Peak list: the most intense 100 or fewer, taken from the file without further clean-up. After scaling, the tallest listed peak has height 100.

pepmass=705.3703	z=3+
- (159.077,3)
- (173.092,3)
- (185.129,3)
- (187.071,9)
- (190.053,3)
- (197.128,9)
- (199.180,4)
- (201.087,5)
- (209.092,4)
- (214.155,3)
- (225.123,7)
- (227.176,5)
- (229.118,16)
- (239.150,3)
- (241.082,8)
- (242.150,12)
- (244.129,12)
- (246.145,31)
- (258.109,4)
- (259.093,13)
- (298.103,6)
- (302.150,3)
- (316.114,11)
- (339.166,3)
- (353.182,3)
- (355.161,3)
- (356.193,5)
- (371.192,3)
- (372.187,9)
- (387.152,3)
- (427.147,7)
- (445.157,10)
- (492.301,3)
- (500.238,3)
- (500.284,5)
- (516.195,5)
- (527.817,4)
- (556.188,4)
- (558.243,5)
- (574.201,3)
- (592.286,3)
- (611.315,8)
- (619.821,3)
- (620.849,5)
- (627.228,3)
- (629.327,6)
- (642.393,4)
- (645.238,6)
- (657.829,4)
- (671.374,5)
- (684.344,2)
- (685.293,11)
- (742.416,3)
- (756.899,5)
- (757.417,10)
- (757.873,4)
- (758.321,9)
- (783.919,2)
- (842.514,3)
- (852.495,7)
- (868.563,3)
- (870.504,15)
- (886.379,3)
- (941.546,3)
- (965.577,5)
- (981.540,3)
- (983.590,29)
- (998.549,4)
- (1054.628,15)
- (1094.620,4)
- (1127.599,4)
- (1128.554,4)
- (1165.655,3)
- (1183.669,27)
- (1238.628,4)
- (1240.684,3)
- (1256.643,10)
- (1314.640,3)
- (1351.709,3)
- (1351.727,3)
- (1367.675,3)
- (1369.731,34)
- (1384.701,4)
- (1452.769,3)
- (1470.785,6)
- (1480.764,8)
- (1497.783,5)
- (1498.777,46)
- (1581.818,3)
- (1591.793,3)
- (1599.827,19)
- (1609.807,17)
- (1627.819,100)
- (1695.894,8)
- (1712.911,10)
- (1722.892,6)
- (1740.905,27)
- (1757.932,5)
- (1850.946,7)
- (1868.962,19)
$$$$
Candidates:
- DKQKEKIIAEGEEELQLN (confident)
Modified residues: none; Formula: C90H152N24O34; Theoretical neutral mass: 2113.0903 Da; Precursor error: -0.6 ppm; Intensity explained: 76%; Source protein: 26S rRNA (cytosine-C(5))-methyltransferase nsun-1 (nsun-1, Q9TYV5); Organism: Caenorhabditis elegans; Peptide ends: one end was not made by the enzyme; Order not fixed by the main ion series: D1-K2, L17-N18
Peak labels: 246.145 y2, 244.129 b2, 372.187 b3, 500.284 b4, 629.327 b5, 757.417 b6, 870.504 b7, 983.590 b8, 492.301 b8^2+, 1054.628 b9, 527.817 b9^2+, 1183.669 b10, 1240.684 b11, 620.849 b11^2+, 1369.731 b12, 1498.777 b13, 1627.819 b14, 1740.905 b15, 1868.962 b16, 229.118 y2-17, 356.193 y3-18, 355.161 b3-17, 611.315 b5-18, 852.495 b7-18, 965.577 b8-18, 1165.655 b10-18, 1351.727 b12-18, 1480.764 b13-18, 1609.807 b14-18, 1722.892 b15-18, 1850.946 b16-18, 842.514 a7, 1470.785 a13, 1599.827 a14, 1712.911 a15, 159.077 internal EG-28, 173.092 internal AE-28, 185.129 internal IA, 187.071 internal EG, 199.180 internal II-28, 201.087 internal AE, 214.155 internal LQ-28, 227.176 internal II, 241.082 internal EE-18, 242.150 internal LQ, 258.109 internal AEG, 259.093 internal EE, 298.103 internal EGE-18, 316.114 internal EGE, 353.182 internal ELQ-18, 371.192 internal ELQ, 387.152 internal AEGE, 445.157 internal EGEE, 500.238 internal EELQ

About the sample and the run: Sampled organism(s): Caenorhabditis elegans. Conditions of this sample: strain: syp-4::ha(ie29); gfp::cosa-1(meIs8); genotype: HA-tagged SYP-4, GFP-tagged COSA-1; material: meiotic nuclei from germline; time: young adult (48 hours after L1); medium: peptone-enriched nematode growth medium with E. coli OP50; treatment: bait: anti-HA antibody (SYP-4::HA); extract: anti-HA immunoprecipitation, in-gel digestion. Proteolytic enzyme: chymotrypsin.